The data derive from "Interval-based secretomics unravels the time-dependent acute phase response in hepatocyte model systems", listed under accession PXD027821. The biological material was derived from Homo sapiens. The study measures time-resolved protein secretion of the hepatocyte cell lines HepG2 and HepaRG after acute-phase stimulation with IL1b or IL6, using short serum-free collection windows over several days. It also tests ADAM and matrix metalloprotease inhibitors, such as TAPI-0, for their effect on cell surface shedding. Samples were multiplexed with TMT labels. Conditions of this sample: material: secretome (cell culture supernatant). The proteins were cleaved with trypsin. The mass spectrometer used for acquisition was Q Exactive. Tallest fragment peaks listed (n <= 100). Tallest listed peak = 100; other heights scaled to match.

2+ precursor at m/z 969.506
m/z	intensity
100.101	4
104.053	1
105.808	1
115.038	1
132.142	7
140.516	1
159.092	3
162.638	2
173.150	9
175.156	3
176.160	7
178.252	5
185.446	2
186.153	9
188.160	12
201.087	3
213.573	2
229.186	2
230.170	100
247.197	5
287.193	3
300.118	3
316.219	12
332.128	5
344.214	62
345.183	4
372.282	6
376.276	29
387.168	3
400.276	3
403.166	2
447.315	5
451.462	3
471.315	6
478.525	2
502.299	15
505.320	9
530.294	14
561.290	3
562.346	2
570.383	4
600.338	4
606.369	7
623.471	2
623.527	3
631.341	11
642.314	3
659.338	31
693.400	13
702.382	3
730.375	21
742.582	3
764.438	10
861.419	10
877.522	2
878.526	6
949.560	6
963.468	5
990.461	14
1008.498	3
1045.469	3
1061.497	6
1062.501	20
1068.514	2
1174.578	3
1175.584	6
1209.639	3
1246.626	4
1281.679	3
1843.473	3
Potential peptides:
1) (+229.16)-NWEAMEALASTEK(+229.16)	99%
PTMs: a TMT 6/10/11-plex tag on the N-terminus and a TMT 6/10/11-plex tag on K13; Elemental formula: C79[13C]8H138N18[15N]2O27S; Cleavages seen: 12 of 12; From protein: Kinectin (KTN1, Q86UP2); Residues: 1036-1048; Precursor neutral mass: 1936.997 Da
What each peak is: 376.276 y1, 505.320 y2, 606.369 y3, 693.400 y4, 764.438 y5, 877.522 y6, 344.214 b1, 530.294 b2, 659.338 b3, 730.375 b4, 861.419 b5, 990.461 b6, 1061.497 b7, 1174.578 b8, 642.314 b3-NH3, 316.219 a1, 502.299 a2, 631.341 a3, 702.382 a4, 201.087 int(EA), 332.128 int(EAM), 387.168 int(WEA), 403.166 int(AMEA), 104.053 immonium M, 159.092 immonium W, 230.170 intact tag